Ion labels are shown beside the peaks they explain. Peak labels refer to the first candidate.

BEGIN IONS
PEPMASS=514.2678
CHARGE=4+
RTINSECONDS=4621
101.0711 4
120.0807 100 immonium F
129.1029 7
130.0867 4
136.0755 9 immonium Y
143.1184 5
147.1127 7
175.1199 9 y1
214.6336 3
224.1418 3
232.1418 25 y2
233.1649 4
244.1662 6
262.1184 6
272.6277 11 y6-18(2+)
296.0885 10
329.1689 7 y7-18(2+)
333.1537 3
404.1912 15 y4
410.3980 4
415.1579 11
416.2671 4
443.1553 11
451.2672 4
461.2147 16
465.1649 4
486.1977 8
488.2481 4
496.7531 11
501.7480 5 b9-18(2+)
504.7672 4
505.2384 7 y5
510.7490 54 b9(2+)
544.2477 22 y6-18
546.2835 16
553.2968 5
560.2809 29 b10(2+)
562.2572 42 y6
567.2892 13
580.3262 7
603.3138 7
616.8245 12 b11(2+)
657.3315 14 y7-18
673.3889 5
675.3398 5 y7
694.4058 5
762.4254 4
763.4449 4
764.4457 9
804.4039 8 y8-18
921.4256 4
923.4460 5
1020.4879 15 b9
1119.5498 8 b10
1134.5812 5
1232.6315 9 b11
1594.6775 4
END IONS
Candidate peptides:
1. VPGLHHTYDVLFLGTGDGR (firm, 99%)
Calculated monoisotopic mass: 2053.0381 Da
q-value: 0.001
Protein: Semaphorin-4B (SEMA4B, Q9NPR2)
Taxon: Homo sapiens
Precursor neutral mass: 2053.042 Da
Order taken from the database: V1-D9, G16-D17

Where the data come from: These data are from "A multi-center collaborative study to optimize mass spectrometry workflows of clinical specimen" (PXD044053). The sample under study is from Homo sapiens. The enzyme used for digestion was trypsin. MS/MS fragmentation: HCD.